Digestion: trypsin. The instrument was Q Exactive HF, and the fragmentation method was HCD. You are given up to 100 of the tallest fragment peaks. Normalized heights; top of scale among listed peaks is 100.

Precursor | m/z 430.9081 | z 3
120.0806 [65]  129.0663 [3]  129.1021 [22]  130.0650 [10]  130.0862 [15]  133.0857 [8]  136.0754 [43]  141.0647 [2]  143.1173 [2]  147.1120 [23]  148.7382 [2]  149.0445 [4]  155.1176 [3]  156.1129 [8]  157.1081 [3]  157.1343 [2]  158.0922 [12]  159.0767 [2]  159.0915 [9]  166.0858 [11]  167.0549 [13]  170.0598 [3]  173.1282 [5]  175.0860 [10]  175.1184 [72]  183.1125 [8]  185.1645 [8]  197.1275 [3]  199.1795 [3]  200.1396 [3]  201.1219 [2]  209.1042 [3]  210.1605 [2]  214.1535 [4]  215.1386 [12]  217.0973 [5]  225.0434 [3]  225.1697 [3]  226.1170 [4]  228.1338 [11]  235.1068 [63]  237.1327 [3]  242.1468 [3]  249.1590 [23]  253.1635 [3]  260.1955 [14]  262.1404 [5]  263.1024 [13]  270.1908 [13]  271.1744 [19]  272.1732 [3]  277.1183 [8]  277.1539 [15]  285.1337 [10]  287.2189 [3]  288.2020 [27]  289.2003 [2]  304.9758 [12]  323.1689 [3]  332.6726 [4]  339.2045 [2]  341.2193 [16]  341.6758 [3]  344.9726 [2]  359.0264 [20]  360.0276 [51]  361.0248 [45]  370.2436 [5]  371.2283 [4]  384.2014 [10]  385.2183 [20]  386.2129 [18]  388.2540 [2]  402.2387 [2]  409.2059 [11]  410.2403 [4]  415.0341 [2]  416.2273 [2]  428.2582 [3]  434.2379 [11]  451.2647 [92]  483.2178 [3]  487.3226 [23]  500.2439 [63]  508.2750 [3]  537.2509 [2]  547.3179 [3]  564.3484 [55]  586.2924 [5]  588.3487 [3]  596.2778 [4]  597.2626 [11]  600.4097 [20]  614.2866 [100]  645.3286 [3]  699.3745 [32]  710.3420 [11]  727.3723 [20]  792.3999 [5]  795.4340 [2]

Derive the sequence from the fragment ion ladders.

Precursor (3+) at m/z 430.9081: neutral mass 1289.702 Da.

Starting from water plus a proton (19.018), the y series reads from the C-terminus:
y1 175.1184: +156.1006 = R
y2 288.2020: +113.0836 = L/I
y3 451.2647: +163.0627 = Y
y4 564.3484: +113.0837 = L/I
Delta (MH+ - last y): 726.36 = unidentified residues

b ions, from the N-terminus, starting at a proton (1.007):
b2 270.1908: +269.1835 = perhaps L/I + R (order unknown)
b3 385.2183: +115.0275 = D
b4 500.2439: +115.0256 = D
b5 614.2866: +114.0427 = N
b6 727.3723: +113.0857 = L/I

What the steps support is [269.1835]DDNLLYLR; they leave the rest open. Any L could be I.

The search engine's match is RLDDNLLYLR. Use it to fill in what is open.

The gap of 269.1835 is RL, calculated 269.185.
The peptide's calculated mass is 1289.709 Da.

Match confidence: 99%
Peak identities: Y immonium = 136.0754; y1-H2O = 157.1081; y1-NH3 = 158.0922; y1 = 175.1184; int. NL-CO = 200.1396; int. NL = 228.1338; int. LY-CO = 249.1590; b2-NH3 = 253.1635; b2 = 270.1908; y2-NH3 = 271.1744; int. LY = 277.1539; y2 = 288.2020; int. NLL = 341.2193; b3 = 385.2183; y3-NH3 = 434.2379; y3 = 451.2647; b4-NH3 = 483.2178; b4 = 500.2439; y4-NH3 = 547.3179; y4 = 564.3484; a5 = 586.2924; b5-H2O = 596.2778; b5-NH3 = 597.2626; b5 = 614.2866; a6 = 699.3745; b6-NH3 = 710.3420; b6 = 727.3723